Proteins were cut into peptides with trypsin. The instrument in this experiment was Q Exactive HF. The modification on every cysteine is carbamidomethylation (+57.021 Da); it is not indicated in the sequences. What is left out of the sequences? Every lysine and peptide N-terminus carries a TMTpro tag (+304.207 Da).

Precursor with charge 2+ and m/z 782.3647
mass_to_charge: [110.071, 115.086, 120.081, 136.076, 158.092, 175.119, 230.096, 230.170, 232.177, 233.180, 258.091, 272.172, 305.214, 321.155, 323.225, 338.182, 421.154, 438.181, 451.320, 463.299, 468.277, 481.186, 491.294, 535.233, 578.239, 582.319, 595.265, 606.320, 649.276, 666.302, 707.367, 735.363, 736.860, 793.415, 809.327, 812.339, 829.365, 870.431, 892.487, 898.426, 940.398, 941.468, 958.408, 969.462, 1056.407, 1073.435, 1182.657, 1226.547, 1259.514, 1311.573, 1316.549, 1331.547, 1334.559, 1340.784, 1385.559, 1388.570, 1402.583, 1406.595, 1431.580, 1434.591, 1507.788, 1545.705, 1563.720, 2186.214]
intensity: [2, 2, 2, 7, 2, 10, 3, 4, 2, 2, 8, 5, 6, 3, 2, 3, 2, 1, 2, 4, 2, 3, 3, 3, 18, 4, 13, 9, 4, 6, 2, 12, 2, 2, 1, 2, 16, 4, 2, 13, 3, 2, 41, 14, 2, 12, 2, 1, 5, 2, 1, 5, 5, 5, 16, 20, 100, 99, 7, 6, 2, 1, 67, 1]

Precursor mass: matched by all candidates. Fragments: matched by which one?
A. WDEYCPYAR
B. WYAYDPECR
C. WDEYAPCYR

It is C, WDEYAPCYR. Matched b and y ions per candidate: 9 for A, 3 for B and 13 for C.

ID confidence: 0.99
Labelled peaks:
136.076	Y immonium
158.092	y1-NH3
175.119	y1
305.214	tag ion
321.155	y2-NH3
338.182	y2
421.154	internal PCY
463.299	a1
481.186	y3-NH3
491.294	b1
578.239	y4-NH3
595.265	y4
606.320	b2
649.276	y5-NH3
666.302	y5
707.367	a3
735.363	b3
812.339	y6-NH3
829.365	y6
870.431	a4
898.426	b4
940.398	y7-H2O
941.468	a5
958.408	y7
969.462	b5
1056.407	y8-NH3
1073.435	y8
1226.547	b7
1563.720	p